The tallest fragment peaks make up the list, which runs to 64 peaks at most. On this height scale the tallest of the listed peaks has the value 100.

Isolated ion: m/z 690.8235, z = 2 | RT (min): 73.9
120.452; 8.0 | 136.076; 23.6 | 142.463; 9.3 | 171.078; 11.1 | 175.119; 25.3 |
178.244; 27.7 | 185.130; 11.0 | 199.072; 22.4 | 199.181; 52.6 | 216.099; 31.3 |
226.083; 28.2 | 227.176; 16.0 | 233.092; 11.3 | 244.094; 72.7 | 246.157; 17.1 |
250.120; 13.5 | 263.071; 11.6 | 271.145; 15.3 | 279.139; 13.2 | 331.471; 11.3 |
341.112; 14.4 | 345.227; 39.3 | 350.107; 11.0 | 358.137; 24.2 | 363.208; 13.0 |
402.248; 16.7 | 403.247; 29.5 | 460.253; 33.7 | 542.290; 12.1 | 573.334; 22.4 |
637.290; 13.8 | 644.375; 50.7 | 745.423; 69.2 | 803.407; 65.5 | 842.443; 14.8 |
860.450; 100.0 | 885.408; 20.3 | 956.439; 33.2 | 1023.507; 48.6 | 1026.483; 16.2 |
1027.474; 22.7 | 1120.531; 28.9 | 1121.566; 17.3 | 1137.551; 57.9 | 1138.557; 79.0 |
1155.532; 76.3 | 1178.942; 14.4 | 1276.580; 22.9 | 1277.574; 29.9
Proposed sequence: NENYDTAIDVAR (confident, 99%)
Formula: C57H89N17O23
Backbone bonds with an ion: 10 of 11
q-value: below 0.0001
Protein's organism: Caenorhabditis elegans
Observed mass: 1379.632 Da
Assignments: 175.119 (y1), 246.157 (y2), 345.227 (y3), 460.253 (y4), 573.334 (y5), 644.375 (y6), 745.423 (y7), 860.450 (y8), 1023.507 (y9), 1137.551 (y10), 244.094 (b2), 358.137 (b3), 842.443 (y8-H2O), 1120.531 (y10-NH3), 226.083 (b2-H2O), 341.112 (b3-NH3), 216.099 (a2), 185.130 (internal AI), 136.076 (Y immonium), 1138.557 (y10+i)

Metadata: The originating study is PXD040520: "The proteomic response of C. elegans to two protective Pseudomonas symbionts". Origin (species): Caenorhabditis elegans. Experimental condition: material: whole body; genotype: wild type; treatment: Escherichia coli OP50 (control); time: 12 h post L4 (young adult); medium: peptone-free medium plates. The peptides result from digestion with trypsin. How were the spectra acquired? On Orbitrap Fusion Lumos, using HCD.